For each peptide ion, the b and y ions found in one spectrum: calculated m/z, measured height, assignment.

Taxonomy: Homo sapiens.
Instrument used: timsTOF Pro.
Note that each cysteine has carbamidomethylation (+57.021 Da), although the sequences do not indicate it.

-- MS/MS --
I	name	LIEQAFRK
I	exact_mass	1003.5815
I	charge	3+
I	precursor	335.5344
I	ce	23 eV
peak_mz|rel. int.|Ion
325.193|1.00|y5++
450.282|0.53|y3
649.378|0.47|y5
778.421|0.43|y6
521.319|0.41|y4

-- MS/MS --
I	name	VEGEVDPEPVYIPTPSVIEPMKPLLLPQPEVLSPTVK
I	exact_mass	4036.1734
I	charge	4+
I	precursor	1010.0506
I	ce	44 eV
peak_mz|rel. int.|Ion
531.314|1.00|y5
1058.608|0.83|y19++
246.181|0.66|y2
597.840|0.64|y11++
872.509|0.60|y8
415.182|0.55|b4
767.466|0.48|y14++
1194.673|0.47|y11
969.562|0.45|y9
629.278|0.35|b6
1115.150|0.33|y20++
952.426|0.26|b9

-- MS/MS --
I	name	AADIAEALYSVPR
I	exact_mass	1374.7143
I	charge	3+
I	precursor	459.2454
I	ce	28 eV
peak_mz|rel. int.|Ion
371.193|1.00|b4
734.420|0.92|y6
571.272|0.48|b6
621.336|0.40|y5
805.457|0.38|y7
458.272|0.36|y4

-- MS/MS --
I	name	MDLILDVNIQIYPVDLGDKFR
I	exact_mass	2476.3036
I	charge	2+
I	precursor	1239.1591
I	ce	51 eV
peak_mz|rel. int.|Ion
247.075|1.00|b2
735.415|0.94|y6
586.327|0.90|b5
1209.626|0.87|y10
800.422|0.68|b7
450.282|0.63|y3
473.243|0.63|b4
1046.563|0.62|y9
360.159|0.61|b3
701.354|0.59|b6
914.465|0.48|b8
622.331|0.32|y5
1155.608|0.26|b10
1027.549|0.20|b9
850.442|0.08|y7

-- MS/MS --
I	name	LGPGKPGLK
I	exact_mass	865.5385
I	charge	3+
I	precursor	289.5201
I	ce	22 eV
peak_mz|rel. int.|Ion
414.271|1.00|y4
453.282|0.70|b5
607.356|0.62|b7
599.388|0.49|y6
696.440|0.49|y7

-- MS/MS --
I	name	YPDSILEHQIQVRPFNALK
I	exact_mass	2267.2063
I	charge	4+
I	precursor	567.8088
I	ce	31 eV
peak_mz|rel. int.|Ion
846.981|1.00|y14++
542.259|0.99|b9++
725.917|0.64|y12++
260.197|0.58|y2
845.499|0.54|y7
1072.626|0.54|y9
689.398|0.52|y6
790.439|0.49|y13++
903.523|0.44|y15++
1004.552|0.29|y17++
536.817|0.24|y9++
1313.769|0.18|y11
1185.710|0.09|y10
1083.510|0.07|b9

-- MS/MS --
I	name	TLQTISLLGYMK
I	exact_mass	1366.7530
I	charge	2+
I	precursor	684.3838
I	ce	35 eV
peak_mz|rel. int.|Ion
811.438|1.00|y7
498.238|0.87|y4
343.198|0.78|b3
611.322|0.55|y5
724.406|0.50|y6
1025.570|0.47|y9
444.245|0.32|b4
644.361|0.30|b6
557.329|0.24|b5
441.217|0.23|y3
1153.629|0.22|y10
278.153|0.21|y2
924.522|0.20|y8
1221.655|0.19|b11
927.551|0.10|b9

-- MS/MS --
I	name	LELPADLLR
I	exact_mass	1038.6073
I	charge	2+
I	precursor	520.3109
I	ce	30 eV
peak_mz|rel. int.|Ion
684.404|1.00|y6
587.351|0.42|y5
797.488|0.26|y7
288.203|0.19|y2
926.531|0.19|y8
516.314|0.19|y4
401.287|0.18|y3
243.134|0.14|b2

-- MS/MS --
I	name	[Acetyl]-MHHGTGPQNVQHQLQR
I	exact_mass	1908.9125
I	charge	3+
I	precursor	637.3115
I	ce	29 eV
peak_mz|rel. int.|Ion
311.117|1.00|b2
681.379|0.88|y5
652.845|0.80|y11++
544.320|0.72|y4
444.693|0.62|b8++
809.438|0.56|y6
551.248|0.51|b10++
615.278|0.51|b11++
663.267|0.50|b6
908.506|0.47|y7
868.408|0.46|b15++
731.879|0.44|y13++
501.714|0.38|b9++
606.245|0.38|b5
448.176|0.35|b3
800.409|0.34|y14++
505.198|0.33|b4
416.262|0.26|y3
888.378|0.15|b8
1101.489|0.12|b10

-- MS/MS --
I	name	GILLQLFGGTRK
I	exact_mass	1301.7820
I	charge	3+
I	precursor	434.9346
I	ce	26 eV
peak_mz|rel. int.|Ion
453.761|1.00|y8++
906.516|0.66|y8
665.373|0.58|y6
510.303|0.53|y9++
389.732|0.49|y7++
284.197|0.45|b3
566.846|0.44|y10++
461.283|0.43|y4
778.457|0.42|y7
333.190|0.40|y6++
518.305|0.36|y5
525.340|0.35|b5
404.262|0.22|y3
259.656|0.09|y5++